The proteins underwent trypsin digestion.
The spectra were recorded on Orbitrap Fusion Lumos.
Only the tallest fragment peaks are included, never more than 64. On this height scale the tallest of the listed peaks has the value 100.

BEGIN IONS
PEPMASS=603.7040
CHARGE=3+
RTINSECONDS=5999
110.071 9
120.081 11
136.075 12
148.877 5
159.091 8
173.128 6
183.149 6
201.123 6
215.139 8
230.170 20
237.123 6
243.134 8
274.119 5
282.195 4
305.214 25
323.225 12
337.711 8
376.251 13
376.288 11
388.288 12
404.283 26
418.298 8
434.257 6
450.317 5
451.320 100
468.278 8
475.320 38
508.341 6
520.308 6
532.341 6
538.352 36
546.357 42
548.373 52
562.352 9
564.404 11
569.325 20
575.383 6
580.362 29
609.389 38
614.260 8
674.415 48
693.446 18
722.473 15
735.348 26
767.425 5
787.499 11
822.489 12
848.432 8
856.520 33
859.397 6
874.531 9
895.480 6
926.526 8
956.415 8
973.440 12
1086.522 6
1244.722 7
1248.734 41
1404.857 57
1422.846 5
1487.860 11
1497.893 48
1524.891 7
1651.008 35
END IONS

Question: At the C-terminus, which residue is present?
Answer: Residue: lysine (K).

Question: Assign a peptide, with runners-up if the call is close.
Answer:
- [+304.2071]-AVAQLSLELEK[+304.2071] (confidence 0.99)

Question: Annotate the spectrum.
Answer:
tag ion 305.214
b_1 376.251
y_1 451.320
b_2 475.320
b_3 546.357
y_2-H2O 562.352
y_2 580.362
b_4 674.415
y_3 693.446
b_5 787.499
y_4 822.489
b_6-H2O 856.520
b_6 874.531

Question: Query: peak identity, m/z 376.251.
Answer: For m/z 376.251, the assignment is b_1: the first residue (A), charge 1+.